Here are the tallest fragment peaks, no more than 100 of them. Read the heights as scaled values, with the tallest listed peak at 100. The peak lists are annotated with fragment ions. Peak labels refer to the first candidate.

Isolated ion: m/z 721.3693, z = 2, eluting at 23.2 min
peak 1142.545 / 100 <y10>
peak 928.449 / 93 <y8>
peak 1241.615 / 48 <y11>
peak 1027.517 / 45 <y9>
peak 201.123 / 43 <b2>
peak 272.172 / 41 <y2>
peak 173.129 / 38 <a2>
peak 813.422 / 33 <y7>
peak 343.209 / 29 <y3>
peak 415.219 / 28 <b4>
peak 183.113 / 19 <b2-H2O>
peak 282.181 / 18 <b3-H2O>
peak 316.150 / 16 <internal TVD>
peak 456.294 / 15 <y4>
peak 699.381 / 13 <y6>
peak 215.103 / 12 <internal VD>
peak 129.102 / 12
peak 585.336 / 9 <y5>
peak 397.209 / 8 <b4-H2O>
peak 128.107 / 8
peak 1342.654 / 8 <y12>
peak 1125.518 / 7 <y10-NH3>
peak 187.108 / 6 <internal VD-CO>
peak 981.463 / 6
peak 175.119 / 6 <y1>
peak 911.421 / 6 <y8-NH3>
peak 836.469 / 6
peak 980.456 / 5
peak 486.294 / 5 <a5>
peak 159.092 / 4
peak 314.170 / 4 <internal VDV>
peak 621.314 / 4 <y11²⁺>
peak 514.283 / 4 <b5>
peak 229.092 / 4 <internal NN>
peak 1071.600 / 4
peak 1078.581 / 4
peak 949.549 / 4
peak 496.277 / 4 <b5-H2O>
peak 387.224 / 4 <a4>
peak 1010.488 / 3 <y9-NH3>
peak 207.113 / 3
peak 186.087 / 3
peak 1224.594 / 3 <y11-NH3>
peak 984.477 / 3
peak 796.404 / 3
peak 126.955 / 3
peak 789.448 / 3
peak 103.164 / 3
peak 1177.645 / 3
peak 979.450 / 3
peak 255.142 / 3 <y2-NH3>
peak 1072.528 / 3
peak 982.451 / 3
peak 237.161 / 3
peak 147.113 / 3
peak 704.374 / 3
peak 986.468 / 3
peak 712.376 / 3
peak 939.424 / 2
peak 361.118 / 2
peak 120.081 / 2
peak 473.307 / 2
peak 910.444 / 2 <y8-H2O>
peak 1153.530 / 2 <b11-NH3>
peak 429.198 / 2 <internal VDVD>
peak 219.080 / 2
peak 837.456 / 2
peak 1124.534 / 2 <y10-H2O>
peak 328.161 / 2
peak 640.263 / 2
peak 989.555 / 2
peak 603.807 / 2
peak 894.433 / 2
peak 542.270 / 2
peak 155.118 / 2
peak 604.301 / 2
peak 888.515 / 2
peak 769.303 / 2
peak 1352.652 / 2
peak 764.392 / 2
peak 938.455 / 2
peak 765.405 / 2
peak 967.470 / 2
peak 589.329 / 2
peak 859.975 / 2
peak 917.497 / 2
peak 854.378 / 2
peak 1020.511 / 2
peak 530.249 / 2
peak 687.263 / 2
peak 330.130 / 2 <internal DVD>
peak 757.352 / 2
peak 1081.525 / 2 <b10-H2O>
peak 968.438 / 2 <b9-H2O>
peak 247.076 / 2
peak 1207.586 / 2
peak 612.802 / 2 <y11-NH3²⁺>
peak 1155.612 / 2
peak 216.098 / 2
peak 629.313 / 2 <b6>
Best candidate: VTVDVDNNELAPR (confidence 99%)
Elemental formula: C60H100N18O23
Intensity explained: 81%
Cleavages seen: 12 of 12
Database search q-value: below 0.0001
Source protein: Phenylalanine--tRNA ligase beta subunit (pheT, F0R9Z1)
Protein positions: 217-229
Neutral mass: 1440.724 Da

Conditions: The study covers Cellulophaga lytica and Pseudosulfitobacter pseudonitzschiae. Conditions of this sample: material: cells from agar colonies; medium: RMAR agar (1.2% agar). Enzyme: trypsin. Tandem mass spectra were obtained on Orbitrap Exploris 480 by means of HCD fragmentation.